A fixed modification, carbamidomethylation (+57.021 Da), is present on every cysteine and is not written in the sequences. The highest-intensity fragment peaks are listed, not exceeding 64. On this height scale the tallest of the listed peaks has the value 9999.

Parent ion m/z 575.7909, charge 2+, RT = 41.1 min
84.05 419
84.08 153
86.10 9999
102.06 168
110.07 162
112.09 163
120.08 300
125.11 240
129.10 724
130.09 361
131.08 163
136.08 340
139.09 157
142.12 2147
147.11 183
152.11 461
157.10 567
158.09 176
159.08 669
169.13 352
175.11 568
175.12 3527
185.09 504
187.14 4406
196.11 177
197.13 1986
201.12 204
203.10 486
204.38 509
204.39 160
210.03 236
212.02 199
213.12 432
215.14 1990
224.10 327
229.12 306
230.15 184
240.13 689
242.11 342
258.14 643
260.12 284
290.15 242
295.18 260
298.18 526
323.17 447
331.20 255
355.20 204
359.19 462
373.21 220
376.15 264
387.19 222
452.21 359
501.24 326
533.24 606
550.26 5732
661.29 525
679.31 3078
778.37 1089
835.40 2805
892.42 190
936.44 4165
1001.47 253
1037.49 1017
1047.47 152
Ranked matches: {"ITTGVEPYDR": 0.99}
Modifications: none
Formula: C50H79N13O18
Calculated mass: 1149.5666 Da
Error: +0.6 ppm
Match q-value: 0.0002
Stretches of unproven order: P7-Y8
Fragment annotation:
imm. L/I: 86.10
y4: 550.26
a2: 187.14
y8: 936.44
y1: 175.12
y5: 679.31
y7: 835.40
b2: 215.14
b2-H2O: 197.13
y6: 778.37
y9: 1037.49
int(GV-CO): 129.10
int(TGV-H2O): 240.13
int(TG): 159.08
int(TGV): 258.14
y4-NH3: 533.24
int(TT-CO): 175.11
int(GV): 157.10
b3-H2O: 298.18
y5-H2O: 661.29
int(TT-H2O): 185.09
int(TT): 203.10
int(TTGV): 359.19
imm. E-H2O: 84.05
int(TTG-H2O): 242.11
imm. Y: 136.08
int(VE): 229.12
int(TTG): 260.12
int(PYD): 376.15
y2: 290.15
int(TGVE): 387.19
b4: 373.21
b4-H2O: 355.20
int(VE-CO): 201.12
y1-NH3: 158.09
imm. E: 102.06
imm. R-NH3: 112.09
int(TG-CO): 131.08

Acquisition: The peptides result from digestion with trypsin. The instrument used was Q Exactive.